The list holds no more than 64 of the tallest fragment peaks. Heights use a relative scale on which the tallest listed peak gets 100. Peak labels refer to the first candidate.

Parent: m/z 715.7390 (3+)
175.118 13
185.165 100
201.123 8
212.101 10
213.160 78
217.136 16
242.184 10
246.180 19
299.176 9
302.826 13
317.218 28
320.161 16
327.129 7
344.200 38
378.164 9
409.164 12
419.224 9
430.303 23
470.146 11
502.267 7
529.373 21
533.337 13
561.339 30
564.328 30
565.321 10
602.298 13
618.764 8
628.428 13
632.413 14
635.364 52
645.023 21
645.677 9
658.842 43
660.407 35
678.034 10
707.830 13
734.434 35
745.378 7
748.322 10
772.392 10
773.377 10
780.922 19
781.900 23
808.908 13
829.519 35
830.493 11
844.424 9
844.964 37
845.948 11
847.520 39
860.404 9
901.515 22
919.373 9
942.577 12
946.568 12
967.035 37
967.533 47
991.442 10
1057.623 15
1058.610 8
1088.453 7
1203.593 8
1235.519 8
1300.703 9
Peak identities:
| m/z | ion |
|---|---|
| 246.180 | y2 +VK |
| 317.218 | y3 +A |
| 430.303 | y4 +I |
| 529.373 | y5 +V |
| 628.428 | y6 +V |
| 829.519 | y8 +NS |
| 1057.623 | y10 +DL |
| 780.922 | y14++ |
| 844.964 | y15++ +K |
| 901.515 | y16++ +L |
| 967.035 | y17++ +M |
| 645.023 | y17+++ |
| 213.160 | b2 +LV |
| 344.200 | b3 +M |
| 1203.593 | b10 |
| 602.298 | b10++ |
| 658.842 | b11++ +L |
| 808.908 | b14++ +NSV |
| 772.392 | y14-NH3++ |
| 185.165 | a2 |
| 242.184 | int LK |
| 502.267 | int MLKE |
| 967.533 | y17++ 13C |
Interpretation: LVMLKEMDKDLNSVVIAVK - 99%
Mods: none
Formula: C95H169N23O28S2
Precursor mass error: +0.1 ppm
Matched intensity: 52%
Source protein: Phosphofurin acidic cluster sorting protein 1 (Pacs1, Q8K212)
Position in protein: 126-144
Taxon: Mus musculus

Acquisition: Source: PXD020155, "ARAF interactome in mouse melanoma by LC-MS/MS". Species of origin: Mus musculus. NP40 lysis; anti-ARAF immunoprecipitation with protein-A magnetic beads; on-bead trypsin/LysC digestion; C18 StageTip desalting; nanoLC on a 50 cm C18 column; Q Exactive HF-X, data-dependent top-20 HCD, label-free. Experimental condition: strain: NRAS-mutated mouse melanoma cells; material: cultured melanoma cells; medium: HAM F-12 with 10% fetal bovine serum; extract: anti-ARAF immunoprecipitation, on-bead tryptic digest. Digested with trypsin. Fragment spectra were generated by HCD and measured on Q Exactive HF-X.